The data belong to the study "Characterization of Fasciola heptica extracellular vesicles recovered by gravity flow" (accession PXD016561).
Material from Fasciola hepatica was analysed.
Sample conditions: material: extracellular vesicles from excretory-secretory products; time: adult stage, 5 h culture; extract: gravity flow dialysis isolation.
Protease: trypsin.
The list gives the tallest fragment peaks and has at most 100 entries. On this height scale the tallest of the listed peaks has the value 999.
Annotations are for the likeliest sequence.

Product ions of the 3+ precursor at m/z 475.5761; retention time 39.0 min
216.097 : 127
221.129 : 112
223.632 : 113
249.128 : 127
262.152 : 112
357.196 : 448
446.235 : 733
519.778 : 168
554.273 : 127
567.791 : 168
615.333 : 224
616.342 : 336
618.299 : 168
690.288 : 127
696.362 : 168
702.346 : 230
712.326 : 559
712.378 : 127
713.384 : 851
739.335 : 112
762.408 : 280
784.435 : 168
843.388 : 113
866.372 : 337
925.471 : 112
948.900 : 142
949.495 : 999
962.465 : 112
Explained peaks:
m/z 713.384: y7
m/z 446.235: y4
m/z 712.326: b7
m/z 357.196: y7++
m/z 616.342: y6
m/z 696.362: y7-NH3
m/z 784.435: y8
m/z 216.097: TN internal
m/z 554.273: y11-NH3++
m/z 262.152: y2
m/z 962.465: b10-NH3
Sequence: AQTNPEAPGIPSSR (prob. 90%)
Mods: none
Theoretical neutral mass: 1423.7056 Da
Precursor mass error: +0.6 ppm
Backbone bonds with an ion: 5 of 13
From protein: G-protein coupled receptors family 3 profile domain-containing protein (D915_003115, A0A4E0RWZ4)
Residues: 931-944
Species: Fasciola hepatica
Order taken from the database: A1-E6, G9-I10, P11-S12, S13-R14